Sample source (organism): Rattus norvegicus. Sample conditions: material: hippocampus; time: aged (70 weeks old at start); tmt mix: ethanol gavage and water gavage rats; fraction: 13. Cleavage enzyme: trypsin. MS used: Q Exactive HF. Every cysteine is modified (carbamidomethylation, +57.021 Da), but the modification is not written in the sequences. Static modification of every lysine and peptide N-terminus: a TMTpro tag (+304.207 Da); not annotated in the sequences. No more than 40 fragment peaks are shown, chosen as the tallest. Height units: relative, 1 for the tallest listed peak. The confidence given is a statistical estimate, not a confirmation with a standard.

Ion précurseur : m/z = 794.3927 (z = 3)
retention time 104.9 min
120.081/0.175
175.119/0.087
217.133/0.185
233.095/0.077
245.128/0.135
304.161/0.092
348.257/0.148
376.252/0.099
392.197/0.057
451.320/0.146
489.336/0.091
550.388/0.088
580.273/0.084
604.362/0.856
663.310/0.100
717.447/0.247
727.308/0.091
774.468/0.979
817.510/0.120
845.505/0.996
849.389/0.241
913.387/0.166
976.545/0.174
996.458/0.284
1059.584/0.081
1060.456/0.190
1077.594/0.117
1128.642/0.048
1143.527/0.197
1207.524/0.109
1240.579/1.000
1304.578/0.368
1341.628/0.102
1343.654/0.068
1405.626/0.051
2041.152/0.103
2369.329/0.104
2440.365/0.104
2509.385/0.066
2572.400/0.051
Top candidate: ALDIGAMTPFFWM(ox)FEER
Match confidence: very high, 98%
Not ruled out: none in contention
Chemical formula: C105[13C]7H162N22[15N]2O29S2; Calculated mass: 2380.1557 Da; Mass error: +0.3 ppm; Explained intensity: 91%; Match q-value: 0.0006; Neutral mass: 2380.156 Da; Specificity: one end was not made by the enzyme
Fragment annotation:
120.081/0.175 [immonium F]
175.119/0.087 [y1]
217.133/0.185 [PF-CO internal]
233.095/0.077 [MT internal]
245.128/0.135 [PF internal]
304.161/0.092 [y2]
348.257/0.148 [a1]
376.252/0.099 [b1]
392.197/0.057 [PFF internal]
451.320/0.146 [none]
489.336/0.091 [b2]
550.388/0.088 [none]
580.273/0.084 [y4]
604.362/0.856 [b3]
663.310/0.100 [y5-CH4SO]
717.447/0.247 [b4]
727.308/0.091 [y5]
774.468/0.979 [b5]
817.510/0.120 [a6]
845.505/0.996 [b6]
849.389/0.241 [y6-CH4SO]
913.387/0.166 [y6]
976.545/0.174 [b7]
996.458/0.284 [y7-CH4SO]
1059.584/0.081 [b8-H2O]
1060.456/0.190 [y7]
1077.594/0.117 [b8]
1128.642/0.048 [none]
1143.527/0.197 [y8-CH4SO]
1207.524/0.109 [y8]
1240.579/1.000 [y9-CH4SO]
1304.578/0.368 [y9]
1341.628/0.102 [y10-CH4SO]
1343.654/0.068 [none]
1405.626/0.051 [y10]
2041.152/0.103 [none]
2369.329/0.104 [none]
2440.365/0.104 [none]
2509.385/0.066 [none]
2572.400/0.051 [none]